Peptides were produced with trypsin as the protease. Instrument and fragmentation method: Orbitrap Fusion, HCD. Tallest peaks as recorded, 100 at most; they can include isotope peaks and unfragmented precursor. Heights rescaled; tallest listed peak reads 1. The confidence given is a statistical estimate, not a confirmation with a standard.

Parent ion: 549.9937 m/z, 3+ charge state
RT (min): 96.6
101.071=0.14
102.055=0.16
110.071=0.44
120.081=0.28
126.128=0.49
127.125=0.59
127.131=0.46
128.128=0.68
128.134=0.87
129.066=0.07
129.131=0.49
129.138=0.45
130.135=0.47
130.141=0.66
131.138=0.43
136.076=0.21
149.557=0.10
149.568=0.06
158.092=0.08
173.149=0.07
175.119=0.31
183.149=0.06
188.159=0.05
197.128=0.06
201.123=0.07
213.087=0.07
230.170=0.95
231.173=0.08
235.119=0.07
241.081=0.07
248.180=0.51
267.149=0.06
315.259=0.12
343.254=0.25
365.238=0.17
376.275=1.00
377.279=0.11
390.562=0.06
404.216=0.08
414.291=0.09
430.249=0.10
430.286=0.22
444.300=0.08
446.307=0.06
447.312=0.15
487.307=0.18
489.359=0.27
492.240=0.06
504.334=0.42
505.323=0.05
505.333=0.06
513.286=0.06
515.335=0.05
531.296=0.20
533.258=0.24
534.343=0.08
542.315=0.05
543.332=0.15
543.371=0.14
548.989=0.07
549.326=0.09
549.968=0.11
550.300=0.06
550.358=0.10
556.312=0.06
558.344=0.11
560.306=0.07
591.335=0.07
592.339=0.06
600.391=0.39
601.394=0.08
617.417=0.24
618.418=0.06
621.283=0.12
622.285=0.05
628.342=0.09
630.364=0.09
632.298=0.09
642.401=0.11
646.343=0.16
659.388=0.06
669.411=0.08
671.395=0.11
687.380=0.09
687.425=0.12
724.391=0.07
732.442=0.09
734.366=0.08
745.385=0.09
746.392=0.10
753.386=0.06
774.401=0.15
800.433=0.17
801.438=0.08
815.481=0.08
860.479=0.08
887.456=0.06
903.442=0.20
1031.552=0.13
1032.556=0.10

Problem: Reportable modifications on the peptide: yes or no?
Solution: The answer is yes: a TMT 6/10/11-plex tag on the N-terminus and a TMT 6/10/11-plex tag on K11.

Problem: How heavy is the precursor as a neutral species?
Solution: The neutral mass is 1646.959 Da, from (m/z − 1.00728) × 3.

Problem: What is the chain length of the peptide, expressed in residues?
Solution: 11 residues in total.

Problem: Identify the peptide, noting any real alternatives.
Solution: (+229.16)-LSLGSQTDLQK(+229.16), probability 0.99

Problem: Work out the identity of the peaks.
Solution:
376.275: y1
504.334: y2
617.417: y3
732.442: y4
343.254: b1
430.286: b2
543.371: b3
600.391: b4
687.425: b5
815.481: b6
1031.552: b8
487.307: y2-17
669.411: b5-18
315.259: a1
101.071: immonium Q
230.170: intact tag
126.128: tag reporter
127.125: tag reporter
127.131: tag reporter
128.128: tag reporter
128.134: tag reporter
129.131: tag reporter
129.138: tag reporter
130.135: tag reporter
130.141: tag reporter
131.138: tag reporter
231.173: intact tag+i
377.279: y1+i
505.333: y2+i
601.394: b4+i
618.418: y3+i
1032.556: b8+i
Likely also present: (+229.16)-AETVQAALEEAQR (3+, m/z 548.96): y1 175.119, b2 430.249, b3 531.296, b4 630.364, y5 632.298, y6 745.385, y8 887.456